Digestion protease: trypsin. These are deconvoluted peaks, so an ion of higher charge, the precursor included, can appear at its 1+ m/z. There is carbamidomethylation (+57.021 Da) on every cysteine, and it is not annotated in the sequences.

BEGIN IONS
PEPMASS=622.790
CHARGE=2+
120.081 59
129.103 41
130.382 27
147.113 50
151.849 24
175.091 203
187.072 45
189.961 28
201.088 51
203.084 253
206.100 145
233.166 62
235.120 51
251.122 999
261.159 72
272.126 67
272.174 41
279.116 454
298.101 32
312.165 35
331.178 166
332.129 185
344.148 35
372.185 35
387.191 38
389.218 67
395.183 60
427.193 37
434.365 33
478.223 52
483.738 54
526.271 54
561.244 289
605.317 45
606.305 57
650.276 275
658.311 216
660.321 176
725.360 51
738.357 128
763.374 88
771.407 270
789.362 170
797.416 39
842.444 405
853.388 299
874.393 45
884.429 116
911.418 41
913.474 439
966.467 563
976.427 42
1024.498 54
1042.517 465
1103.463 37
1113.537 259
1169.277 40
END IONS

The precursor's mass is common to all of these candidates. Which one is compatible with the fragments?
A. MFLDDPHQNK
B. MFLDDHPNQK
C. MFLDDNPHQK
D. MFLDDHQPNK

Answer: A

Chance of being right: 0.99
Peak labels:
  120.08 Imm-F
  129.10 y(1)-18
  147.11 y(1)
  251.12 a(2)
  261.16 y(2)
  279.12 b(2)
  312.17 y(5)(2+)
  344.15 int(LDD)
  372.19 y(3)-17
  389.22 y(3)
  427.19 y(7)(2+)
  483.74 y(8)(2+)
  526.27 y(4)
  606.31 y(5)-17
  738.36 y(6)
  853.39 y(7)
  966.47 y(8)
  1113.54 y(9)